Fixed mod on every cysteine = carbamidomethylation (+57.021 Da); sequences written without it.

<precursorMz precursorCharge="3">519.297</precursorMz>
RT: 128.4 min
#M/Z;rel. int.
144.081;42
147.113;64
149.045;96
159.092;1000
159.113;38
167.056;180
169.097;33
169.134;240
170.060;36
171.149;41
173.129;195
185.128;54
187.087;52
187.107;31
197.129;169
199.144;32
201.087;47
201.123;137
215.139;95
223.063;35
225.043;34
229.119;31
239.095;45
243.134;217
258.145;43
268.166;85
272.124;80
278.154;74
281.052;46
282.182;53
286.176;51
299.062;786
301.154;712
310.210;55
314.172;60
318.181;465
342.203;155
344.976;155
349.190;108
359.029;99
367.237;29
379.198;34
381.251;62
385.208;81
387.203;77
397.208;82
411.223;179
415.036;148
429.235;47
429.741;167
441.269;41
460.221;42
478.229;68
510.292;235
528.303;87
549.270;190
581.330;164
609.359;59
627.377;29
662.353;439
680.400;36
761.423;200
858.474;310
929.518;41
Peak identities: y(6) at 662.353 | y(8) at 858.474 | b(5)-H2O at 510.292 | b(2) at 243.134 | y(7) at 761.423 | y(5) at 549.270 | y(8)++ at 429.741 | internal PVLAEA at 581.330 | b(3) at 342.203 | y(3) at 349.190 | a(2) at 215.139 | b(5) at 528.303 | internal VAP at 268.166 | internal LAEA at 385.208 | internal AEA at 272.124 | y(2) at 278.154 | y(4) at 478.229 | y(1) at 147.113 | internal APVL at 381.251 | internal LAE at 314.172 | b(6)-H2O at 609.359 | internal PVL at 310.210 | internal VVS at 286.176 | internal SVA at 258.145 | y(4)-H2O at 460.221 | b(4) at 441.269 | y(9) at 929.518 | b(7)-H2O at 680.400 | b(6) at 627.377 | internal VAPV at 367.237
ID: IEVVSVAPVLAEAMK, secure
PTMs: none
Formula: C70H122N16O21S
Calculated monoisotopic mass: 1554.8691 Da
Explained intensity: 38%
Bonds covered: 13 of 14
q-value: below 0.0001
Source protein: Ribose-phosphate pyrophosphokinase (prs, A0A1Z3N6K3)
Residues: 288-302
Neutral mass: 1554.869 Da
Order not shown by the fragments: I1-E2

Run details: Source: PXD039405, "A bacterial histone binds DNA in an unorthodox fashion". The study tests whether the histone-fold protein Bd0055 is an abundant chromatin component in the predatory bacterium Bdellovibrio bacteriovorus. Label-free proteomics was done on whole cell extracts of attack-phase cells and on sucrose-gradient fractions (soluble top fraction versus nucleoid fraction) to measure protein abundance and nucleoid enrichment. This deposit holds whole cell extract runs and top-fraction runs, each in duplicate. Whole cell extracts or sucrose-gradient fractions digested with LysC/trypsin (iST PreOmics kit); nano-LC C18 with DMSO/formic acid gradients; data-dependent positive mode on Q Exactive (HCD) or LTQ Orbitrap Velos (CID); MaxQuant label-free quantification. Recorded for this sample: organism: Bdellovibrio bacteriovorus; material: cells; extract: whole cell extract; method: Q Exactive, HCD, 120 min gradient. Cleaved with trypsin. The peptide ions were fragmented by HCD.